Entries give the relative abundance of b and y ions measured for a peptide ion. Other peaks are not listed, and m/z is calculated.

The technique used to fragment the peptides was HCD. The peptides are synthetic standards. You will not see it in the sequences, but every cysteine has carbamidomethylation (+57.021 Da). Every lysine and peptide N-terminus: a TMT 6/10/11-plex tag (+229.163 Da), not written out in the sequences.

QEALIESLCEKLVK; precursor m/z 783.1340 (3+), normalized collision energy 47
558.308;100 = b(3)
487.271;98 = b(2)
671.393;75 = b(4)
376.276;74 = y(1)
358.229;71 = b(1)
475.344;31 = y(2)
784.477;22 = b(5)
588.428;20 = y(3)
913.519;19 = b(6)
1000.551;10 = b(7)
473.347;6 = y(4)++
945.686;4 = y(4)
617.883;3 = y(6)++
1273.666;3 = b(9)
880.487;2 = b(11)++
1113.635;2 = b(8)
1234.759;2 = y(6)
1402.708;2 = b(10)
1563.918;2 = y(9)
717.941;1 = y(8)++

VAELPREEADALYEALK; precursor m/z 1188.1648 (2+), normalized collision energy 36
376.276;100 = y(1)
1339.706;100 = b(10)
1036.624;77 = y(7)
560.397;54 = y(3)
489.360;46 = y(2)
529.318;46 = b(3)
642.402;31 = b(4)
908.470;31 = b(14)++
329.239;23 = b(1)
689.440;23 = y(4)
852.503;23 = y(5)
924.009;23 = y(14)++
943.989;23 = b(15)++
1153.641;23 = b(8)
400.276;15 = b(2)
867.467;15 = y(13)++
1024.599;15 = b(7)
670.356;8 = b(10)++
762.417;8 = b(12)++
843.949;8 = b(13)++
965.587;8 = y(6)
1000.531;8 = b(16)++
1222.688;8 = y(9)
1815.933;8 = b(14)

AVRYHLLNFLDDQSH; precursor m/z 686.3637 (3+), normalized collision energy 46
156.077;100 = y(1)
598.859;32 = b(8)++
428.753;23 = b(5)++
243.109;18 = y(2)
485.295;16 = b(6)++
541.837;12 = b(7)++
301.207;9 = b(1)
278.692;6 = b(3)++
400.276;6 = b(2)
672.393;4 = b(9)++
856.499;4 = b(5)
556.377;3 = b(3)
360.224;2 = b(4)++
719.440;2 = b(4)
786.448;2 = b(11)++
486.194;1 = y(4)
969.583;1 = b(6)
1196.710;1 = b(8)

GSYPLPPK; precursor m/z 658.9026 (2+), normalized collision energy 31
570.381;100 = y(3)
747.424;65 = b(5)
537.287;57 = b(3)
780.518;37 = y(5)
376.276;21 = y(1)
374.224;15 = b(2)
473.328;12 = y(2)
634.340;8 = b(4)
943.581;8 = y(6)
287.192;6 = b(1)
683.465;6 = y(4)
1030.613;2 = y(7)
844.477;1 = b(6)

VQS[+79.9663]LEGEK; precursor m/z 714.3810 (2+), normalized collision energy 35
329.239;100 = b(1)
376.276;78 = y(1)
562.340;62 = y(3)
457.297;54 = b(2)
804.466;33 = y(5)
691.382;32 = y(4)
505.318;12 = y(2)
866.422;9 = b(5)

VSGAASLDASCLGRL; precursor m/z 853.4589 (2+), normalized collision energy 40
776.408;100 = y(7)
329.239;55 = b(1)
544.329;46 = b(4)
930.509;44 = b(8)
615.366;42 = b(5)
702.398;38 = b(6)
473.292;29 = b(3)
416.271;23 = b(2)
1377.679;19 = y(14)
345.224;12 = y(3)
705.371;10 = y(6)
815.482;9 = b(7)
1001.547;9 = b(9)
1088.578;9 = b(10)
458.309;8 = y(4)
891.435;8 = y(8)
1091.551;7 = y(10)
1162.589;7 = y(11)
618.339;6 = y(5)
288.203;5 = y(2)
787.912;5 = b(14)++
1290.647;5 = y(13)
132.102;3 = y(1)

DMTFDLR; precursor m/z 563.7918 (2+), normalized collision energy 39
288.203;100 = y(2)
839.381;41 = b(5)
175.119;22 = y(1)
345.197;13 = b(1)
577.285;12 = b(3)
476.238;7 = b(2)
724.354;5 = b(4)
782.387;5 = y(6)
651.346;1 = y(5)

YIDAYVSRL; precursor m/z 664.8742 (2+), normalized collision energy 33
621.345;100 = b(3)
708.404;84 = y(6)
599.327;44 = b(8)++
393.234;38 = b(1)
855.445;30 = b(5)
692.382;25 = b(4)
936.515;15 = y(8)
954.513;14 = b(6)
506.318;13 = b(2)
823.431;13 = y(7)
1041.545;6 = b(7)
375.235;5 = y(3)
637.367;4 = y(5)
288.203;3 = y(2)
474.303;3 = y(4)
132.102;2 = y(1)

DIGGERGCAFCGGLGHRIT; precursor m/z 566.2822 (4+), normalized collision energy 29
573.282;100 = b(9)++
583.331;67 = y(5)
646.816;67 = b(10)++
783.853;67 = b(13)++
537.764;24 = b(8)++
292.169;23 = y(5)++
559.282;22 = y(10)++
810.458;18 = y(8)
526.310;16 = y(4)
263.658;11 = y(4)++
677.326;11 = b(17)+++
348.711;10 = y(6)++
755.342;10 = b(12)++
485.748;9 = y(9)++
696.415;9 = y(6)
726.832;9 = b(11)++
345.197;8 = b(1)
377.222;8 = y(7)++
389.251;8 = y(3)
405.733;8 = y(8)++
753.437;8 = y(7)
840.395;5 = b(14)++
868.906;5 = b(15)++
970.489;5 = y(9)
120.066;3 = y(1)
429.238;3 = b(6)++
457.748;2 = b(7)++
458.281;2 = b(2)
515.303;2 = b(3)
625.293;2 = b(16)+++
233.150;1 = y(2)
572.324;1 = b(4)
639.977;1 = y(18)+++
701.367;1 = b(5)
703.327;1 = y(13)++
715.021;1 = b(18)+++

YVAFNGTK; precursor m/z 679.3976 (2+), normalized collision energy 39
393.234;100 = b(1)
492.302;64 = b(2)
563.339;52 = b(3)
866.493;43 = y(6)
376.276;36 = y(1)
648.388;34 = y(4)
534.345;33 = y(3)
795.456;30 = y(5)
965.562;26 = y(7)
710.407;20 = b(4)
824.450;15 = b(5)
477.323;13 = y(2)
881.472;7 = b(6)
982.520;6 = b(7)

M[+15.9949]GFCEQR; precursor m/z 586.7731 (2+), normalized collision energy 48
303.178;100 = y(2)
175.119;99 = y(1)
796.341;51 = y(6)
432.220;12 = y(3)
592.251;12 = y(4)
434.227;9 = b(2)
739.319;8 = y(5)
581.295;7 = b(3)
377.206;6 = b(1)
741.326;2 = b(4)

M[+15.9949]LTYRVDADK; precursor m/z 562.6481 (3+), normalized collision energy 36
562.340;100 = y(3)
376.276;83 = y(1)
548.303;58 = y(7)++
677.367;55 = y(4)
491.303;36 = y(2)
776.435;31 = y(5)
655.369;29 = y(9)++
562.802;18 = b(7)++
591.337;16 = b(3)
598.827;16 = y(8)++
455.755;8 = b(5)++
377.206;7 = b(1)
490.290;7 = b(2)
466.772;4 = y(6)++
598.321;3 = b(8)++
388.721;2 = y(5)++
281.674;1 = y(3)++